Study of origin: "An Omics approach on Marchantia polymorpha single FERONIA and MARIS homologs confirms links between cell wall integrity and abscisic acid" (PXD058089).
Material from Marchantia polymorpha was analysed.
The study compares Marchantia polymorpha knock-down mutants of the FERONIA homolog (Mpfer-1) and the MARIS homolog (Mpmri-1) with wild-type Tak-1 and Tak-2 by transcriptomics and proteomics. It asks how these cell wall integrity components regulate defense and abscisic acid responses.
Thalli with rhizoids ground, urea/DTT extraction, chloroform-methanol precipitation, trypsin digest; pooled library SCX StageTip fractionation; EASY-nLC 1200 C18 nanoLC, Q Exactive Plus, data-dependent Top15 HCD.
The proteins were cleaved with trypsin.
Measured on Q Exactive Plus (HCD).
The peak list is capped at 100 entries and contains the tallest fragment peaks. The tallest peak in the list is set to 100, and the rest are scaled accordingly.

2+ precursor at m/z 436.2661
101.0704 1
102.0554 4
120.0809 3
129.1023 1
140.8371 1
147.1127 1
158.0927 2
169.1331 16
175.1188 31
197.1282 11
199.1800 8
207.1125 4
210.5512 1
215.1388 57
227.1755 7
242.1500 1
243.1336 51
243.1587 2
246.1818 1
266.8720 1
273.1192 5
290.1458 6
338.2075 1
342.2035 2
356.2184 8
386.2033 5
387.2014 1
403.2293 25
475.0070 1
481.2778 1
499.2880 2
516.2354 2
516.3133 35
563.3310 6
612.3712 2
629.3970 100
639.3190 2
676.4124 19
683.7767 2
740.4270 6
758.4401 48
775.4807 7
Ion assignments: y1 = 175.1188, y2 = 290.1458, y3 = 403.2293, y4 = 516.3133, y5 = 629.3970, y6 = 758.4401, b2 = 243.1336, b3 = 356.2184, y1-NH3 = 158.0927, y2-NH3 = 273.1192, y3-NH3 = 386.2033, y4-NH3 = 499.2880, y5-NH3 = 612.3712, y6-H2O = 740.4270, b3-H2O = 338.2075, a2 = 215.1388, LL-CO internal = 199.1800, LL internal = 227.1755, LID internal = 342.2035, imm. E = 102.0554
Sequences that fit:
1) IELLIDR - 0.99
PTMs: none | Formula: C39H70N10O12 | Theoretical neutral mass: 870.5175 Da | Explained intensity: 82% | Bond coverage: 6 of 6 | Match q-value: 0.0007 | Protein: Acetyl-coenzyme A carboxylase carboxyl transferase subunit beta, chloroplastic (accD, P12217) | Species: Marchantia polymorpha